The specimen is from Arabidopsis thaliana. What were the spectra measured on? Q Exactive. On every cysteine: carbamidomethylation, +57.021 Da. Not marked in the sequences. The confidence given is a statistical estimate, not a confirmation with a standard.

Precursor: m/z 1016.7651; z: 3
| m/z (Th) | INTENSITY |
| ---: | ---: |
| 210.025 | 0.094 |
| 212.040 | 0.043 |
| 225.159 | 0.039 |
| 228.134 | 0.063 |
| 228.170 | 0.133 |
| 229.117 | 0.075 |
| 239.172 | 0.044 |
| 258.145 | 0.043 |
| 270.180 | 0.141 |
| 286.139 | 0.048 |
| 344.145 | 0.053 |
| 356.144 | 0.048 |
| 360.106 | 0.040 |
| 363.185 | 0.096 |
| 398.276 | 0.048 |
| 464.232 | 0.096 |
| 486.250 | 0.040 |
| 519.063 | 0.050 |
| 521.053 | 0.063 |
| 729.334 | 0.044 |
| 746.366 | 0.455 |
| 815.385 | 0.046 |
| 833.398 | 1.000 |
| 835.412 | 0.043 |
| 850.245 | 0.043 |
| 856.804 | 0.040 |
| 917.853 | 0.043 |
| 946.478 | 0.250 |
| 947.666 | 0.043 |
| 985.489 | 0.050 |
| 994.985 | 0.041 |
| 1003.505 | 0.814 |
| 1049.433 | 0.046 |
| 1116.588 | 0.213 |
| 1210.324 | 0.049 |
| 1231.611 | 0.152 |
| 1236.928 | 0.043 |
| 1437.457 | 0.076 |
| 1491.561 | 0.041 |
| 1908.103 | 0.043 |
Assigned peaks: no ion series assigned
Proposed sequence: unknown
Neutral mass: 3047.273 Da